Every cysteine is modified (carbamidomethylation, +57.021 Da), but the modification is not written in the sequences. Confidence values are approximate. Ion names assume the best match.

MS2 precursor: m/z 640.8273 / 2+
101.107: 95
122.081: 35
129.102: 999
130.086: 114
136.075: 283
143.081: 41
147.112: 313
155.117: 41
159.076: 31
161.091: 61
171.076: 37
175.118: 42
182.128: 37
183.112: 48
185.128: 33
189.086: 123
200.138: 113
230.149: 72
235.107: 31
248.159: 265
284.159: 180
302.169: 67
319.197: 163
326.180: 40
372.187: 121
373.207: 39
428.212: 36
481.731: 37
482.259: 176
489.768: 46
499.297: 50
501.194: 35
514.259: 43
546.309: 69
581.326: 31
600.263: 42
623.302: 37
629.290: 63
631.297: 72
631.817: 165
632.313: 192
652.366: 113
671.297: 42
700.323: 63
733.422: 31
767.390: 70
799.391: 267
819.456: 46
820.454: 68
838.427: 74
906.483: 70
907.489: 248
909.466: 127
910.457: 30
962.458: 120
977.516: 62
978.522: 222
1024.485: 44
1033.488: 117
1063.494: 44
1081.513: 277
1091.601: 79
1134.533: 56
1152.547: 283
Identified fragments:
147.112 → y1 +K
248.159 → y2 +T
319.197 → y3 +A
482.259 → y4 +Y
581.326 → y5 +V
652.366 → y6 +A
767.390 → y7 +D
838.427 → y8 +A
909.466 → y9 +A
1024.485 → y10 +D
1081.513 → y11 +G
1152.547 → y12 +A
200.138 → b2 +KA
372.187 → b4 +GD
514.259 → b6 +AA
629.290 → b7 +D
700.323 → b8 +A
799.391 → b9 +V
962.458 → b10 +Y
481.731 → b10²⁺
1033.488 → b11 +A
1134.533 → b12 +T
129.102 → y1-H2O
130.086 → y1-NH3
230.149 → y2-H2O
302.169 → y3-NH3
1063.494 → y11-H2O
182.128 → b2-H2O
183.112 → b2-NH3
101.107 → a1
631.817 → prec-H2O²⁺
632.313 → prec-NH3²⁺
143.081 → int(AA)
235.107 → int(YA)
136.075 → Y immonium
Interpretation: KAGDAADAVYATK
Posterior probability: 99%
Modifications: none
Theoretical neutral mass: 1279.6408 Da
Intensity explained: 72%
Bond coverage: 12 of 12
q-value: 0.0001
Species: Marchantia polymorpha
Probably co-isolated: STLASSSDAALKK [z=2] - b2 189.086, b4 373.207, y8 819.456, y9 906.483, y10 977.516

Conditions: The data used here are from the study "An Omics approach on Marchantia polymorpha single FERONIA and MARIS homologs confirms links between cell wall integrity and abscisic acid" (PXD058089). The sample was taken from Marchantia polymorpha. Proteins were proteolysed with trypsin. MS/MS on Q Exactive Plus, fragmentation by HCD.